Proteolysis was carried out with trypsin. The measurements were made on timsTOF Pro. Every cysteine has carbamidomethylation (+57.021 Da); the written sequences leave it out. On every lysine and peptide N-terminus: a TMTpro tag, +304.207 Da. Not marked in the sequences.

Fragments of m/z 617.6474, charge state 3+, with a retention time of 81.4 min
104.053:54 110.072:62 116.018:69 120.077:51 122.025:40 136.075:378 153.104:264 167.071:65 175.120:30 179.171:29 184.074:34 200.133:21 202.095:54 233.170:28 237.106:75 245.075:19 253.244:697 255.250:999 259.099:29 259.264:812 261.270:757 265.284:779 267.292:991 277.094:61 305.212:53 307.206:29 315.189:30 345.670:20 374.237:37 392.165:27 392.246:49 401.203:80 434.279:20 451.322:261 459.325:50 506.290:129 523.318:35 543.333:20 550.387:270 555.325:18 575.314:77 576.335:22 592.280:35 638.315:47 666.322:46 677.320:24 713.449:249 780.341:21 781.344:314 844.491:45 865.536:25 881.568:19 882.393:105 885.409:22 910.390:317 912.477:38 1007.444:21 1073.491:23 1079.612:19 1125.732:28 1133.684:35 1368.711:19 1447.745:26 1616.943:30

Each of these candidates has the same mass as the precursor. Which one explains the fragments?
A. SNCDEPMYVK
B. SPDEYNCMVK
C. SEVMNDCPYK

Answer: A (SNCDEPMYVK).

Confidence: 0.99
Fragment matches:
- 451.322: y1 +K
- 550.387: y2 +V
- 713.449: y3 +Y
- 844.491: y4 +M
- 392.246: b1 +S
- 506.290: b2 +N
- 666.322: b3 +C
- 781.344: b4 +D
- 910.390: b5 +E
- 1007.444: b6 +P
- 882.393: a5
- 392.165: int(PMY)
- 104.053: immonium M
- 136.075: immonium Y
- 305.212: tag ion